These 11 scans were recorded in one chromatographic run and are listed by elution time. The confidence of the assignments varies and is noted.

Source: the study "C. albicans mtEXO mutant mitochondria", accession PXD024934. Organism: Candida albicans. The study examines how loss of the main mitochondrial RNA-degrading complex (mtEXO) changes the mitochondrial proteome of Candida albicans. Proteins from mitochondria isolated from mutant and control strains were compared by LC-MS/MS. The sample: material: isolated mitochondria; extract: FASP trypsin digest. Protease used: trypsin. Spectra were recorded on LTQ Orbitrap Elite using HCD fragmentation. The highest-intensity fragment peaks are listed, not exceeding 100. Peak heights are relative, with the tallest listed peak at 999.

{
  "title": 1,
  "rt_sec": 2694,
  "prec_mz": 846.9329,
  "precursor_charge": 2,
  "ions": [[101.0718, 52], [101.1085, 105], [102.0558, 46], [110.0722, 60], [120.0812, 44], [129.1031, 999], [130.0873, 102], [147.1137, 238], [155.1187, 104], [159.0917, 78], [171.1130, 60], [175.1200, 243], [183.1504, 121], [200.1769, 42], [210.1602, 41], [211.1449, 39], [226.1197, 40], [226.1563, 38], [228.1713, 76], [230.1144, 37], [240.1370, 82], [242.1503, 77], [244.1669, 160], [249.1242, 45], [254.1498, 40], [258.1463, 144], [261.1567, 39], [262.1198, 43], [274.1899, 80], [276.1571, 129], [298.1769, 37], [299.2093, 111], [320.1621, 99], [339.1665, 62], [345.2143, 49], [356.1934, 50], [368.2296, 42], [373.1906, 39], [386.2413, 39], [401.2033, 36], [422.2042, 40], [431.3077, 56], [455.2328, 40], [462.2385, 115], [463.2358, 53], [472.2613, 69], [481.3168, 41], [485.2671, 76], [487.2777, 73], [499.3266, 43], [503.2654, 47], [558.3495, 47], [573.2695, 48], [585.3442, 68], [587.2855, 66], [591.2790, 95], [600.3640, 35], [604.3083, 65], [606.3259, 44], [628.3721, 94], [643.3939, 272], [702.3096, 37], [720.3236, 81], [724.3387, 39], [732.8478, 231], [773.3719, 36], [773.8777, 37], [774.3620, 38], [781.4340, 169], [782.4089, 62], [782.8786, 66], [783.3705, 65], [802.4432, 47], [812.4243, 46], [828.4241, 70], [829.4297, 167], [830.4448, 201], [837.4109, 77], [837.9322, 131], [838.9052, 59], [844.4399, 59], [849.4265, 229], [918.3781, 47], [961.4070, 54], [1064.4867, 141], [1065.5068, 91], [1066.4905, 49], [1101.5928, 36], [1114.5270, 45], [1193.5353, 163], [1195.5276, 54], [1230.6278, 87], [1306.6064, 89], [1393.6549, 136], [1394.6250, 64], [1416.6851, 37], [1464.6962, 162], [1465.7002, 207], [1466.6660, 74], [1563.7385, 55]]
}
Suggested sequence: KVASLESEKEEWEK selected as M+1 [99%]
PTMs: none | From protein: Tropomyosin (TPM2, A0A1D8PTR7)
Fragment matches:
129.10,y1-18
147.11,y1
732.85,y12^2
1465.70,y12 13C
1193.54,y9
1464.70,y12
258.15,y2-18
1064.49,y8
1393.65,y11
276.16,y2
462.24,y3
299.21,b3
101.11,a1
130.09,y1-17
591.28,y4
628.37,b6
1306.61,y10
1230.63,b11
720.32,y5
159.09,immonium W
228.17,b2
844.44,b8
573.27,y4-18
102.06,immonium E
499.33,b5
368.23,b4-18
200.18,a2
481.32,b5-18
210.16,b2-18
386.24,b4
211.14,b2-17
724.34,y12-17^2
773.88,y13-17^2
702.31,y5-18
401.20,int ASLE
773.37,b13^2
1101.59,b10

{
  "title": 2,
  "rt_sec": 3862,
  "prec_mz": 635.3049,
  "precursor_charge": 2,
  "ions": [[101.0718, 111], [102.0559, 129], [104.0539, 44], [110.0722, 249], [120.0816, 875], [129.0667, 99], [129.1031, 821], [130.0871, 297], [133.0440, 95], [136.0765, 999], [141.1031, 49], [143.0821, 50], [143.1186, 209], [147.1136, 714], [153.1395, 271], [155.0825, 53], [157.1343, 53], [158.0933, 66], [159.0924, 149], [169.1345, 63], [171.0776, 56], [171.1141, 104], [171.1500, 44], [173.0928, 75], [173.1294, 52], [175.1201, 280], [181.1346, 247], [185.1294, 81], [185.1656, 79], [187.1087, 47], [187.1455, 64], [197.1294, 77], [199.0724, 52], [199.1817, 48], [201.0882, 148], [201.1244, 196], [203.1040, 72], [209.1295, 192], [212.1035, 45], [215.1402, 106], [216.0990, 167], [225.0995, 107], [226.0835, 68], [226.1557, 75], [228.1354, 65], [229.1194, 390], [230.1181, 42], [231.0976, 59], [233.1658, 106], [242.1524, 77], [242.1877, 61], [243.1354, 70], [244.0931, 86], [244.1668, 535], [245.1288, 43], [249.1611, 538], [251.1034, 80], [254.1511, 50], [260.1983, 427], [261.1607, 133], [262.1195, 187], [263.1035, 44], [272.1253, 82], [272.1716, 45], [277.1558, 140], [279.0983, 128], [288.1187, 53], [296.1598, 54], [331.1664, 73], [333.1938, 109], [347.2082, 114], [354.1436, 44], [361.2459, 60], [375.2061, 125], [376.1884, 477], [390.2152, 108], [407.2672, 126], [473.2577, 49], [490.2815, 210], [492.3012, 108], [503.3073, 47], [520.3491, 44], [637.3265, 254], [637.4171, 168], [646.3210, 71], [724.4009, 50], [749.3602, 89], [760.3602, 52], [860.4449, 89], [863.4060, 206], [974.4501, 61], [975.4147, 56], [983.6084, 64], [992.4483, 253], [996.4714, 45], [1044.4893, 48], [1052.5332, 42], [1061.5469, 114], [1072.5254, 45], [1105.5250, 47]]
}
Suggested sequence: YLENDGSPFAR selected as M+1 [90%]
PTMs: none | From protein: 3-hydroxyisobutyryl-CoA hydrolase (EHD3, Q5AI24)
Fragment matches:
136.08,immonium Y
120.08,immonium F
249.16,a2
175.12,y1
992.45,y9
490.28,y4
863.41,y8
277.16,b2
102.06,immonium E
749.36,y7
158.09,y1-17
975.41,y9-17
473.26,y4-17
1105.53,y10

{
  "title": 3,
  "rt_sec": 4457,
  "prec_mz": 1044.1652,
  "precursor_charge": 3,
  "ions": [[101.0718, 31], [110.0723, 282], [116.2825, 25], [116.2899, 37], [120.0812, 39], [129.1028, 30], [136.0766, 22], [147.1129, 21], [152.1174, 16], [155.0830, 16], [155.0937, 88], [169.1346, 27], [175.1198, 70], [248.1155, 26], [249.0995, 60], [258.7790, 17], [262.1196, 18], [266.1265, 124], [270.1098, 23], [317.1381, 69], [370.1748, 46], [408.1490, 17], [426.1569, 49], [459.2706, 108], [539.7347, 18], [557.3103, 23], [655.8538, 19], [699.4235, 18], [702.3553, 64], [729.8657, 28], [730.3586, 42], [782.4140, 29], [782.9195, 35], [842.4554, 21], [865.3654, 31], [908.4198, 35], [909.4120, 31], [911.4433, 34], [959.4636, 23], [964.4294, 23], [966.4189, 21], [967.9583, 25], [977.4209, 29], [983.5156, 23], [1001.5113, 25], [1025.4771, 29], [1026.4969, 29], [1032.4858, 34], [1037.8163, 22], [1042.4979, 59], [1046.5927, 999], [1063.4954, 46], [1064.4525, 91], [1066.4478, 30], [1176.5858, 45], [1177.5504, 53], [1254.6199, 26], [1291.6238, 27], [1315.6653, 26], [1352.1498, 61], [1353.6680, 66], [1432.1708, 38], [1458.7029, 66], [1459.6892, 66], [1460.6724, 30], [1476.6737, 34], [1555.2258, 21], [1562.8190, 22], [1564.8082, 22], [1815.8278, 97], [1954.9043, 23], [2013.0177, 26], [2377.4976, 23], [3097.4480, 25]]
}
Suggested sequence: HQC(+57.02)PVNEVVIHPNQGELISC(+57.02)DQDGNIR selected as M+2 [99%]
PTMs: carbamidomethylation on C3 and carbamidomethylation on C20 | From protein: Target of rapamycin complex subunit LST8 (CAALFM_CR06090WA, Q59V90)
Fragment matches:
110.07,immonium H
266.13,b2
459.27,y4
1815.83,y16
1064.45,y9
175.12,y1
702.36,y6
1352.15,y24^2
249.10,b2-17
426.16,b3
1063.50,b9
1176.59,b10
1432.17,y25^2
908.42,y16^2
1476.67,y13
865.37,b7
101.07,immonium Q
977.42,y8
248.12,b2-18
967.96,b17-17^2
964.43,b8
1037.82,prec-17^3
408.15,b3-18

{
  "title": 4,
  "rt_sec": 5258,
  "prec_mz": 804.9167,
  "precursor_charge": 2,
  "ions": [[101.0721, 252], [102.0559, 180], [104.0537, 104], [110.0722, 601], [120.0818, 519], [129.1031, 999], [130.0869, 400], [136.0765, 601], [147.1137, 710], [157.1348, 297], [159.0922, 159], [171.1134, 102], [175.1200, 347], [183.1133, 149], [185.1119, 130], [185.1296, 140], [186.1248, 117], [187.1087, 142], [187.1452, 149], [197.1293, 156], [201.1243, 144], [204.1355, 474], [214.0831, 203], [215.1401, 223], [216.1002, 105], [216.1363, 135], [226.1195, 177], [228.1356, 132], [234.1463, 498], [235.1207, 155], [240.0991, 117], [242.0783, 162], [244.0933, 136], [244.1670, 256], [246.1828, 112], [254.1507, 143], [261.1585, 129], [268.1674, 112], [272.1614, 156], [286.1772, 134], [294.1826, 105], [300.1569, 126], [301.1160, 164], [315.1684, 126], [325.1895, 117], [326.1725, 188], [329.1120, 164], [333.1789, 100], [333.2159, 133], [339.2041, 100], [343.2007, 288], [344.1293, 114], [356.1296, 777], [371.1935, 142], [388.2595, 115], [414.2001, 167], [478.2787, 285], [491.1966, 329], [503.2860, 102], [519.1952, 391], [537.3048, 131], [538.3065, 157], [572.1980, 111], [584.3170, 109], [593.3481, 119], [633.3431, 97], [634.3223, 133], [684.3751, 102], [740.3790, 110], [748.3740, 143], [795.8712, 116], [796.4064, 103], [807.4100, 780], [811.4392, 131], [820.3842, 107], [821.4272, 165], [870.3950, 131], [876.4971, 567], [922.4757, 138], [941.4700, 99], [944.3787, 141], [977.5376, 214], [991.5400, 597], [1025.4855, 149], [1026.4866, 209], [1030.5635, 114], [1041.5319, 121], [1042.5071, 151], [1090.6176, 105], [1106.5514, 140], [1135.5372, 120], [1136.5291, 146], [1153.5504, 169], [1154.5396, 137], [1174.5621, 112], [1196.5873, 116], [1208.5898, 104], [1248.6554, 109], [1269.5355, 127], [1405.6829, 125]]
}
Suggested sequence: LSAAIQQAATEVAEGK with a sodium ion in place of a proton (+21.982 Da); the site is not settled [90%]
From protein: fumarate hydratase (FUM12, A0A1D8PKV4)
Fragment matches:
129.10,y1-18
147.11,y1
204.14,y2
130.09,y1-17
343.20,b4
244.17,a3
101.07,immonium Q
102.06,immonium E
1153.55,y11
272.16,b3
183.11,b2-18
1025.49,y10
1136.53,y11-17
201.12,b2
748.37,y15^2
254.15,b3-18
187.11,y2-17
1106.55,b11
315.17,y3-18
300.16,int VAE
1135.54,y11-18
186.12,y2-18
325.19,b4-18
796.41,prec-17^2
503.29,y5
333.18,y3

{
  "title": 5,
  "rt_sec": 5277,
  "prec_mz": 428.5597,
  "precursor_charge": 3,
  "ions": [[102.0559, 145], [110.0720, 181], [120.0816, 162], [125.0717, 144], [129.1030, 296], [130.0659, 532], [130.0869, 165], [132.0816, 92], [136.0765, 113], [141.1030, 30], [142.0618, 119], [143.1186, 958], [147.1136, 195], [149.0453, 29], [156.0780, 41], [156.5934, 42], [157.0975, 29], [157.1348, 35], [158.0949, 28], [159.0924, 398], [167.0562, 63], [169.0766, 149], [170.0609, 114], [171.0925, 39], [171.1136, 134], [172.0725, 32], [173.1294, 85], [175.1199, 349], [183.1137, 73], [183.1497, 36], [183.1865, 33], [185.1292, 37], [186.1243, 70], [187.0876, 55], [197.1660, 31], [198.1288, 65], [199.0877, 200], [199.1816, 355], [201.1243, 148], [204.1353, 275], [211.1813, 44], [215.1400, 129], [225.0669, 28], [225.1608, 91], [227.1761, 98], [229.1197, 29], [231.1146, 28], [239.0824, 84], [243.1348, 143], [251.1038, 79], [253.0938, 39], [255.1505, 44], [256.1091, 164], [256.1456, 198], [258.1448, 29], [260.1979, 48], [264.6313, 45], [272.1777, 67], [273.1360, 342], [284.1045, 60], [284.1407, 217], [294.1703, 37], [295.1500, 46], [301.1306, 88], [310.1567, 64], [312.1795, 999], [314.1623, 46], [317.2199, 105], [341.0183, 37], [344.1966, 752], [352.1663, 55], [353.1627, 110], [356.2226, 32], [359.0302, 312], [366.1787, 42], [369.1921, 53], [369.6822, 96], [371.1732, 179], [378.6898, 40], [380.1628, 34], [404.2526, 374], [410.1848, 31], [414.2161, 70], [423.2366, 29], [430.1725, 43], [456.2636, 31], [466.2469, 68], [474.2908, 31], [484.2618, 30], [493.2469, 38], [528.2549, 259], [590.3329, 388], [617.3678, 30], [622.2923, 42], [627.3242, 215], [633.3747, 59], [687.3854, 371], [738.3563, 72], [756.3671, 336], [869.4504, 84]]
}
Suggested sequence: NWLIEVTDHR selected as M+1 [98%]
PTMs: none | From protein: Dolichyl-diphosphooligosaccharide--protein glycotransferase (CAALFM_C505020CA, Q5AK26)
Fragment matches:
312.18,y2
159.09,immonium W
175.12,y1
273.14,a2
756.37,y6
528.25,y4
627.32,y5
110.07,immonium H
102.06,immonium E
369.68,y6-18^2
301.13,b2
869.45,y7
738.36,y6-18
414.22,b3
284.10,b2-17
314.16,y5^2
295.15,y2-17
264.63,y4^2
156.59,y2^2
378.69,y6^2
294.17,y2-18
356.22,int LIE
410.18,y3-17
158.09,y1-17

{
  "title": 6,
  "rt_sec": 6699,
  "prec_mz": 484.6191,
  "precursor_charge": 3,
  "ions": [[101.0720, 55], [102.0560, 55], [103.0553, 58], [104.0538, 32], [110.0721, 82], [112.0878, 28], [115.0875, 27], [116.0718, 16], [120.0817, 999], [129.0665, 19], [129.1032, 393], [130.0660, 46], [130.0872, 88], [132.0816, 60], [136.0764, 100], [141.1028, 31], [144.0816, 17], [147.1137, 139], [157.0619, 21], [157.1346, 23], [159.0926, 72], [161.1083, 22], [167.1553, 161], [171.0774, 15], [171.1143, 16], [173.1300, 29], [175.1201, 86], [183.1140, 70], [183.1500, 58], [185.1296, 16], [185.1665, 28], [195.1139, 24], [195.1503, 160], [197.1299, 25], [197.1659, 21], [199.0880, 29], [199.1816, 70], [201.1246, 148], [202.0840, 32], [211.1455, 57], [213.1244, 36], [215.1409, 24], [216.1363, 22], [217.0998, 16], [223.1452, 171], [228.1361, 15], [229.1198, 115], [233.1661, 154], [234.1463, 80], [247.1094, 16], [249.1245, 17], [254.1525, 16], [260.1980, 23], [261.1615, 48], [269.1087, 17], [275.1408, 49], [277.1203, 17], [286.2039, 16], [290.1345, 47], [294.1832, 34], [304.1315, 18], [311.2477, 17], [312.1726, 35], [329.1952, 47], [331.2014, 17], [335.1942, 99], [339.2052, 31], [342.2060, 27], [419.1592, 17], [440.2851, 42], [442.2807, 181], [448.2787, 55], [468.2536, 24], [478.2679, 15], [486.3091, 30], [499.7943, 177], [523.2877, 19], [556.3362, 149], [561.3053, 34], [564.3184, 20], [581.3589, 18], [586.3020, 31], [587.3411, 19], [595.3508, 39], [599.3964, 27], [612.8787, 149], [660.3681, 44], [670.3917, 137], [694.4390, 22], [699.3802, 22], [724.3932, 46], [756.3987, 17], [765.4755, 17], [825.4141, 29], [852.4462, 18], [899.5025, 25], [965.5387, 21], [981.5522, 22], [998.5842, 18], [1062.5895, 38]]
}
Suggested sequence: FLKPLQEFLTSK selected as M+1 [99%]
PTMs: none | From protein: Nicotinamide-nucleotide adenylyltransferase (CAALFM_C113270WA, Q5AL24)
Fragment matches:
120.08,immonium F
129.10,y1-18
233.17,a2
147.11,y1
335.19,y3
130.09,y1-17
234.15,y2
101.07,immonium Q
448.28,y4
102.06,immonium E
261.16,b2
724.39,y6
595.35,y5
1062.59,y9
339.21,int PLQ
486.31,b4
599.40,b5
216.14,y2-18
965.54,y8
523.29,y9-17^2
852.45,y7

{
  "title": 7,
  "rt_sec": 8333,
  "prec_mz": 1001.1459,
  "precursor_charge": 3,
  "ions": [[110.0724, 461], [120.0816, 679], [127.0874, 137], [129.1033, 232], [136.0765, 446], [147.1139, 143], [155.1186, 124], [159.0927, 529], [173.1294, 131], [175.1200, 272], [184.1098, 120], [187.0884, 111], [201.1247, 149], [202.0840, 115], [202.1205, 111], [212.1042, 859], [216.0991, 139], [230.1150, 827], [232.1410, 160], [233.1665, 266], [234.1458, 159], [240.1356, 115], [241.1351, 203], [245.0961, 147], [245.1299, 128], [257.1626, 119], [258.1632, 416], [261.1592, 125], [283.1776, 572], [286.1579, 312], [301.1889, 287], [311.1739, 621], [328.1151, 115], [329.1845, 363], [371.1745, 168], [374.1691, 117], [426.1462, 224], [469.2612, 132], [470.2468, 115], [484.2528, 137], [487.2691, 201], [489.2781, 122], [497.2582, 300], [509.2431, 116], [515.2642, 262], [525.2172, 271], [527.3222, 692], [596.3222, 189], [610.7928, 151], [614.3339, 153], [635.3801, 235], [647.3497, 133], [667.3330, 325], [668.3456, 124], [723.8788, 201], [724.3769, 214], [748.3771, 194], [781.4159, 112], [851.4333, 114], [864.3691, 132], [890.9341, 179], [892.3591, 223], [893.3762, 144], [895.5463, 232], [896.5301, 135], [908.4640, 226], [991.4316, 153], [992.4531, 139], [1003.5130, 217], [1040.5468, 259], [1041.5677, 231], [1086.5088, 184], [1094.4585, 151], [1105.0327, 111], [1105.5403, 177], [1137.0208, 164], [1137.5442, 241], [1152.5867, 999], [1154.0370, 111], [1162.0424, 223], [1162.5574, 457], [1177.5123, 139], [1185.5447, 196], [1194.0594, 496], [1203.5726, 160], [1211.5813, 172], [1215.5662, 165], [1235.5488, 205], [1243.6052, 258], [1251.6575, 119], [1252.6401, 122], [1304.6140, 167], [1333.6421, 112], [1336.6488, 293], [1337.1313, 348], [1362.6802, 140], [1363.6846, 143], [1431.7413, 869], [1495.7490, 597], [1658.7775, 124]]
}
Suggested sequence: AGTVWVNTYNDFHPM(+15.99)VPFGGFSASGIGR selected as M+1 [98%]
PTMs: oxidation on M15 | From protein: Aldehyde dehydrogenase (NAD(P)(+)) (ALD5, A0A1D8PGT5)
Fragment matches:
1152.59,y12
1431.74,y15-64
212.10,b3-18
230.12,b3
120.08,immonium F
311.17,b4-18
1495.75,y15
159.09,immonium W
1194.06,y22^2
110.07,immonium H
136.08,immonium Y
258.16,int VW-28
329.18,b4
286.16,int VW
497.26,b5-18
301.19,a4
175.12,y1
515.26,b5
908.46,y10
487.27,a5
1185.54,y22-17^2
748.38,y15^2
596.32,b6-18
1086.51,y20^2
232.14,y2
614.33,b6
201.12,int TV
245.10,int PM(+15.99)
216.10,int NT
647.35,y7
173.13,int TV-28
245.13,int PF
489.28,y5
1251.66,y13
851.43,y9
202.12,a3

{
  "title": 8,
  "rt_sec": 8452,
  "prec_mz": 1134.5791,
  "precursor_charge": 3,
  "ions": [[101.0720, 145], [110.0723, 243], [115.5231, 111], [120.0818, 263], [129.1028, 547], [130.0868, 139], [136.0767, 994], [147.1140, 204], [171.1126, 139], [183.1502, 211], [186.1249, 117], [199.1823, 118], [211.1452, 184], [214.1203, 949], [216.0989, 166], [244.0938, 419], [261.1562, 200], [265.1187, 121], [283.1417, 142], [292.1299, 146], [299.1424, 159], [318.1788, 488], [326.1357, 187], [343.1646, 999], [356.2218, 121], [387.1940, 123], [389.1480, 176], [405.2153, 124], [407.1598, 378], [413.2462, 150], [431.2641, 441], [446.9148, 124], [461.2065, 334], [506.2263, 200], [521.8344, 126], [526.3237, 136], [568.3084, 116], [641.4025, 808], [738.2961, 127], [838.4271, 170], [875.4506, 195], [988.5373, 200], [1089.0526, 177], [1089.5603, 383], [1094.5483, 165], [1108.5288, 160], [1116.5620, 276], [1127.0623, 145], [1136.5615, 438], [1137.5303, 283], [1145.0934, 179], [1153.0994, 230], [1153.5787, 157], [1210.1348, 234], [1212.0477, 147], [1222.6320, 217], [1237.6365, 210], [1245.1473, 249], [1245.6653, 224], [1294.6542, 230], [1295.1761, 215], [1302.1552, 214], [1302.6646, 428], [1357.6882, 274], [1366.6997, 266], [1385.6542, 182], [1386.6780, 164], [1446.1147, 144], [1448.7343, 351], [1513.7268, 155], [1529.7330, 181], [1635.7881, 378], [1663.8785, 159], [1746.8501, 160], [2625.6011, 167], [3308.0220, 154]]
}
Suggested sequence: VNEYYQNALQ(+0.98)SDLLLHLYEHDAEPIIGNK selected as M+1 [45%] / VNEYYQN(+0.98)ALQSDLLLHLYEHDAEPIIGNK selected as M+1 [35%] / VNEYYQNALQSDLLLHLYEHDAEPIIGNK selected as M+2 [5%]
Deamidation and a 13C precursor both add about 1 Da.
From protein: Large ribosomal subunit protein uL5m (CAALFM_C207680WA, A0A1D8PHY2)
Fragment matches (best match):
343.16,b3
136.08,immonium Y
214.12,b2
641.40,y6
129.10,y1-18
318.18,y3
431.26,y4
1302.66,y23^2
244.09,int NE
1089.56,y19^2 13C
407.16,int NEY
1635.79,y14
1357.69,y24-18^2
1366.70,y24^2
110.07,immonium H
1210.13,y21^2
1245.67,y22^2
183.15,int PI-28
147.11,y1
506.23,b4
261.16,y2
326.14,b3-17
211.15,int PI
1385.65,y12
1529.73,y26^2
1145.09,y20-17^2
1089.05,y19^2
389.15,int NEY-18
216.10,int NE-28
1153.58,y20^2
292.13,int YQ
101.07,immonium Q
171.11,int IG
130.09,y1-17
186.12,a2

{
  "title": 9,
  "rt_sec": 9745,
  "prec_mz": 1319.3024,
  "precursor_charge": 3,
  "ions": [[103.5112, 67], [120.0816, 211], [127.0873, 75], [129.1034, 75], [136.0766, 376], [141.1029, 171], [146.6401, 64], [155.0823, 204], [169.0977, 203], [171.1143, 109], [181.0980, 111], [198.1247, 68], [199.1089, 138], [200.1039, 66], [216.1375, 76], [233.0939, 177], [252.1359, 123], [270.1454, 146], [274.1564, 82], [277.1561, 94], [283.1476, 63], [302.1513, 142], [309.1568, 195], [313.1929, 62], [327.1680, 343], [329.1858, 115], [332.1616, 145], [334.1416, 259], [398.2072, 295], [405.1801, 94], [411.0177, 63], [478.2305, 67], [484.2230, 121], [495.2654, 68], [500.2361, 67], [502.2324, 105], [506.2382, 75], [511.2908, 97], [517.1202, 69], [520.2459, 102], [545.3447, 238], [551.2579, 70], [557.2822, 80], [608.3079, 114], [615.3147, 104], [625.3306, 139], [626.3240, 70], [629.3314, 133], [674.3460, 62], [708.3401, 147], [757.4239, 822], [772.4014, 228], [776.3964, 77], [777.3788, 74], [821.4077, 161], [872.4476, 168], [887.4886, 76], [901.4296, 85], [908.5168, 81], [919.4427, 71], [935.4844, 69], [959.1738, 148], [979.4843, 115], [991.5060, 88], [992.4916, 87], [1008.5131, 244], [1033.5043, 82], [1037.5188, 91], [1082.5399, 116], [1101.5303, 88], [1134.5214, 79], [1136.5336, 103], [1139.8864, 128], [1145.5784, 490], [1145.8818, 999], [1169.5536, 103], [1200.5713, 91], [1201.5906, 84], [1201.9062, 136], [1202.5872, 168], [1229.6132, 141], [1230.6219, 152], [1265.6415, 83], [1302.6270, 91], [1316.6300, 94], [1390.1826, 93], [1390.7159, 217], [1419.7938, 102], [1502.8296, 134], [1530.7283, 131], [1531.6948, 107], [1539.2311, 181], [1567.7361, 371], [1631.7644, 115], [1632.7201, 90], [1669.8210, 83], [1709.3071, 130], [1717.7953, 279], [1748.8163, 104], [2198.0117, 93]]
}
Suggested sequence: YSTPAPGFGPTTFTEVLDDVNITWDKNDDPDRLEK selected as M+2 [65%] / YSTPAPGFGPTTFTEVLDDVN(+0.98)ITWDKNDDPDRLEK selected as M+1 [25%]
Deamidation and a 13C precursor both add about 1 Da.
From protein: Nuc2p (NUC2, Q5AH07)
Fragment matches (best match):
757.42,y6
136.08,immonium Y
1717.80,y30^2
334.14,b3-18
545.34,y4
120.08,immonium F
233.09,b2-18
872.45,y7
1230.62,y10 13C
270.15,int TPA
302.15,int PGF
1229.61,y10
1530.73,y12
1709.31,y30-17^2
252.14,int TPA-18
979.48,y16^2
1631.76,y13
502.23,b5-18
615.31,y10^2
520.25,b5
1200.57,y20^2
1101.53,y9
129.10,y1-18
551.26,y9^2

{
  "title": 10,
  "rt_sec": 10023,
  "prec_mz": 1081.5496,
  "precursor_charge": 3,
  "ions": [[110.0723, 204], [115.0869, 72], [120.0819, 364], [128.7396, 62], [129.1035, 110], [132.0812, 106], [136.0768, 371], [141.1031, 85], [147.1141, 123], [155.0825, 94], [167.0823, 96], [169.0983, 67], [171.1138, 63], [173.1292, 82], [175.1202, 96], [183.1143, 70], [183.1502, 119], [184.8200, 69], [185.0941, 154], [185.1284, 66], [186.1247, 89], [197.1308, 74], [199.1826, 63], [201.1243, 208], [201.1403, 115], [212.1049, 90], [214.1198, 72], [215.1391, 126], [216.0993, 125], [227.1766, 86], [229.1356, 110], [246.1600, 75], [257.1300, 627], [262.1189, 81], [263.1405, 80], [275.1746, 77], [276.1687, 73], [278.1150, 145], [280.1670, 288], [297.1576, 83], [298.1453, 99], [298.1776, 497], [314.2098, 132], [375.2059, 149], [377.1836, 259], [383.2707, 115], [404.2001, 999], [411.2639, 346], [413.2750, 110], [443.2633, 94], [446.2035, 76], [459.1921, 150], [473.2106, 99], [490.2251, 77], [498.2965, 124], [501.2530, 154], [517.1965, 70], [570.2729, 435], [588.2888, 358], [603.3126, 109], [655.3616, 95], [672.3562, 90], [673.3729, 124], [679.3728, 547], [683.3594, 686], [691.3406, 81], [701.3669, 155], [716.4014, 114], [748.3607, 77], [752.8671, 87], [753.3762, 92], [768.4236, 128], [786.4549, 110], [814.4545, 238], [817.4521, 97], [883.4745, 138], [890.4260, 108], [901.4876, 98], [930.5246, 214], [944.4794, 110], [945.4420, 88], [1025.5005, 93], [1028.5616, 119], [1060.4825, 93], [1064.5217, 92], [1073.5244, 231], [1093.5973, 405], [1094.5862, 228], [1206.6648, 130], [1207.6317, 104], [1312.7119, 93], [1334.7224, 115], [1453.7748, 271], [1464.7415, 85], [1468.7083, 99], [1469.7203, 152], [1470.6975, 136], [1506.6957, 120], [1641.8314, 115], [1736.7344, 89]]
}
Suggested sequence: YNTTTLHLEPSFNTSAEQIYLTLLDEAR selected as M+2 [95%]
PTMs: none | From protein: Aha1p (AHA1, A0A1D8PU72)
Fragment matches:
1093.60,y9
136.08,immonium Y
120.08,immonium F
1073.52,b9
930.52,y8
110.07,immonium H
375.21,y3
278.12,b2
1206.66,y10
1334.72,y11
716.40,y6
944.48,b8
603.31,y5
473.21,y4-17
817.45,y7
175.12,y1
945.44,b17-17^2
490.23,y4
246.16,y2

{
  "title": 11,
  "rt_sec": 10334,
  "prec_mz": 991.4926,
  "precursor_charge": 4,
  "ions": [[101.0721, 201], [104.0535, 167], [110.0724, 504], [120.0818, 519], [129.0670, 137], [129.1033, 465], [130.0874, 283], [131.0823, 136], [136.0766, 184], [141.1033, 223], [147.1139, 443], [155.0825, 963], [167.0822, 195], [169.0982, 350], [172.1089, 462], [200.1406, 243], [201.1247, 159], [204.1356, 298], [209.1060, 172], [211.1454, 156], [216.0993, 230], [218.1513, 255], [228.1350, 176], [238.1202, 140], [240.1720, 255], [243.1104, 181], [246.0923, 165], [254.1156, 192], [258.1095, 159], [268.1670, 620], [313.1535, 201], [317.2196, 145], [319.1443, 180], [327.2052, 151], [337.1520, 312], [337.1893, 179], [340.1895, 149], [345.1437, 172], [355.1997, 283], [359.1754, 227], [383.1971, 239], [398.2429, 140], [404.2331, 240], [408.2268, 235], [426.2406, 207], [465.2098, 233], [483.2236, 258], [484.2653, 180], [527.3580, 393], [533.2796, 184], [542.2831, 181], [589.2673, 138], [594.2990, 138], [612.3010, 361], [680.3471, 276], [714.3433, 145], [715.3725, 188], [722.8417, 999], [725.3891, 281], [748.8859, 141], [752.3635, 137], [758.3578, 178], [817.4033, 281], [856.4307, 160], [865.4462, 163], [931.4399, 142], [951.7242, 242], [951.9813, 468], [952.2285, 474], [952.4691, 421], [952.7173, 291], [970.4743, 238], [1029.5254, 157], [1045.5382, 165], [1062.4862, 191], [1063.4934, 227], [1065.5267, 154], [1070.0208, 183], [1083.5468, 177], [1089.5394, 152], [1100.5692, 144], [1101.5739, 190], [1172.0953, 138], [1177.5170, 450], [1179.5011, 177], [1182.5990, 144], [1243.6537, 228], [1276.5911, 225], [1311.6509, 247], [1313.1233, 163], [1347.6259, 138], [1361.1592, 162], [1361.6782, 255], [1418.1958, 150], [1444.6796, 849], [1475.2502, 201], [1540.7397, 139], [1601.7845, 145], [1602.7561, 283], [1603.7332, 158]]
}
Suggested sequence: GTPGLSGAELMNLVNQAAVHASQLSAPAVDMNHFEWAK selected as M+1 [60%] / GTPGLSGAELMN(+0.98)LVNQAAVHASQLSAPAVDMNHFEWAK [25%] / GTPGLSGAELMNLVN(+0.98)QAAVHASQLSAPAVDMNHFEWAK [10%]
Deamidation and a 13C precursor both add about 1 Da.
From protein: I-AAA protease (YME1, A0A1D8PME0)
Fragment matches (best match):
722.84,y12^2
1444.68,y12
268.17,int PGL
120.08,immonium F
110.07,immonium H
952.23,y36^4 13C2
951.98,y36^4 13C
129.10,y1-18
1177.52,y9
147.11,y1
355.20,int PGLS
130.09,y1-17
1602.76,y14
817.40,y6
680.35,y5
218.15,y2
1311.65,y24^2
200.14,y2-18
951.72,y36^4
404.23,y3
383.20,int PAVD
408.23,b5-18
216.10,int SGA
1063.49,y8 13C
359.18,int LMN
1276.59,y10
426.24,b5
313.15,b4
101.07,immonium Q
1062.49,y8
533.28,y4
1070.02,y19^2
758.36,y13^2
228.14,a3
345.14,int SGAE
104.05,immonium M
865.45,b10-18
1361.16,y25^2
258.11,int GAE
201.12,y2-17
327.21,int NLV
714.34,y12-17^2
931.44,y7
398.24,a5
238.12,b3-18
1172.10,b24-17^2
1347.63,y11
589.27,y9^2
752.36,b9-18
131.08,a2